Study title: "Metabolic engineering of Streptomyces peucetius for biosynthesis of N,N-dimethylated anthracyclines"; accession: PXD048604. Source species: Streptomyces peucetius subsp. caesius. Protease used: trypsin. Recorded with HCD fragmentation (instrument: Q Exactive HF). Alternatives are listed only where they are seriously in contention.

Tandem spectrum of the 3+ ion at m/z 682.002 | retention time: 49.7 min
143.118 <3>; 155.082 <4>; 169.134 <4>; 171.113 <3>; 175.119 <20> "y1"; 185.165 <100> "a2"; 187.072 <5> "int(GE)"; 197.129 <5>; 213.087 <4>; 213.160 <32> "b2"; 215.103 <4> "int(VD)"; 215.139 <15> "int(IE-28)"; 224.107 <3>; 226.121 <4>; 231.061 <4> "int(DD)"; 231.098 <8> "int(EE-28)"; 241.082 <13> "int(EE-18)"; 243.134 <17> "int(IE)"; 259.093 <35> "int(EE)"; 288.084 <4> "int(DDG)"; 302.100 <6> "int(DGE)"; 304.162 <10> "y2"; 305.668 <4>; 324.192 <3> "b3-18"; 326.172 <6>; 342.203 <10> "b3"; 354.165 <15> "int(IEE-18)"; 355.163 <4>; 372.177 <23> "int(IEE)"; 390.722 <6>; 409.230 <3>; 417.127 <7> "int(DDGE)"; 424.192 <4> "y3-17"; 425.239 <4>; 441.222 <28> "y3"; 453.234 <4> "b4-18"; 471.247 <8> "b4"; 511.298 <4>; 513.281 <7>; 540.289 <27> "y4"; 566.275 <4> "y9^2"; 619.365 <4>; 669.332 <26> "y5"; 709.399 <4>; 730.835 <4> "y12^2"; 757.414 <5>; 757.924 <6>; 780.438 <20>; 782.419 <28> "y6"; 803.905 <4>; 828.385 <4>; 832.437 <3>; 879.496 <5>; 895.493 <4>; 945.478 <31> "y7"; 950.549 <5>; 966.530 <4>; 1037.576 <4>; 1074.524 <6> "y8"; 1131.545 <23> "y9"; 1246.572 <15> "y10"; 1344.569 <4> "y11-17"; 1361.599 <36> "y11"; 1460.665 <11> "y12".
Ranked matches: {"VIEELVDDGEYLEVHER": 0.70, "VIEEIVDDGEYLEVHER": 0.25}
Neutral mass: 2042.984 Da